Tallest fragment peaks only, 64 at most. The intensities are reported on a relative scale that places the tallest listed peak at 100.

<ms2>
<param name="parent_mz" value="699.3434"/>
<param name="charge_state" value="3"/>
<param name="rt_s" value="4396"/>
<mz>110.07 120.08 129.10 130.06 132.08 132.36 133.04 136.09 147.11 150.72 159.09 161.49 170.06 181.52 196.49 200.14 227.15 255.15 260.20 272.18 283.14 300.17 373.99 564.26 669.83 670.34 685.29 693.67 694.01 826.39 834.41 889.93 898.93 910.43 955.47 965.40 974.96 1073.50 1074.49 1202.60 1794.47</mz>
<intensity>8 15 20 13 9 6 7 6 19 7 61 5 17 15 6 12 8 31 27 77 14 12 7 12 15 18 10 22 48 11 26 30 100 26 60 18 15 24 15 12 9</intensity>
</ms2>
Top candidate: WLESLEHKYNEFMEIK - confident
Mods: none
Chemical formula: C97H142N22O28S
Monoisotopic mass: 2095.0085 Da
Cleavages seen: 8 of 15
From protein: (salmon louse) hypothetical protein (LSAA_3770, A0A7R8CGE0)
Location: 60-75
Observed mass: 2095.008 Da
Residues the ladder does not order: S4-E6, H7-K8, N10-E14
Peak identities: 110.07 is immonium H; 120.08 is immonium F; 129.10 is y1-H2O; 147.11 is y1; 159.09 is immonium W; 260.20 is y2; 272.18 is a2; 300.17 is b2; 669.83 is y10^2; 693.67 is parent-NH3^3; 694.01 is parent-NH3^3+i; 834.41 is y13^2; 889.93 is y14-H2O^2; 898.93 is y14^2; 910.43 is y7; 955.47 is y15^2; 1073.50 is y8

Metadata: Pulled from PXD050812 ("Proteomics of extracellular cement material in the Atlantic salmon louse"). The sample was obtained from Lepeophtheirus salmonis. The sample: material: cement (egg string material); time: adult female; extract: SDS-PAGE gel band at 100 kDa. Proteolysis: trypsin. Spectra were acquired by HCD fragmentation; the instrument was Orbitrap Eclipse.